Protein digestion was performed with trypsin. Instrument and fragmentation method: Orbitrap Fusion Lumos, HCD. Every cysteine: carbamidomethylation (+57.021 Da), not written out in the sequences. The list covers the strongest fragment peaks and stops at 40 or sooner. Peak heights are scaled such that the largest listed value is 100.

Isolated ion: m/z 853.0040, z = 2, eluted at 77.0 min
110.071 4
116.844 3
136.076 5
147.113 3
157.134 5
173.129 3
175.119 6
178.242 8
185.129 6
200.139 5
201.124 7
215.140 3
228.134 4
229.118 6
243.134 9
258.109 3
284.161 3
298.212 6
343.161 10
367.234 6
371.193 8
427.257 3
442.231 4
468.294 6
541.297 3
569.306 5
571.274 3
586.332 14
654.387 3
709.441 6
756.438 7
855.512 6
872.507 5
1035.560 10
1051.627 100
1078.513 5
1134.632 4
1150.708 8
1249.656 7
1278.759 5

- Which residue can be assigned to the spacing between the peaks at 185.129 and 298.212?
  gap=113.083; residue=leucine or isoleucine (L/I); residue mass=113.084

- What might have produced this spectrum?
  1. AILEQVPVVAVPVSQR [very strong]

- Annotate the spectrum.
  1051.627 is y10; 586.332 is y5; 243.134 is LE internal; 371.193 is LEQ internal; 1150.708 is y11; 756.438 is y7; 175.119 is y1; 298.212 is b3; 185.129 is b2; 367.234 is PVVA internal; 855.512 is y8; 157.134 is a2; 1278.759 is y12; 569.306 is y5-NH3; 200.139 is QV-CO internal; 228.134 is QV internal; 654.387 is b6; 427.257 is b4; 258.109 is EQ internal; 215.140 is LE-CO internal; 284.161 is PVS internal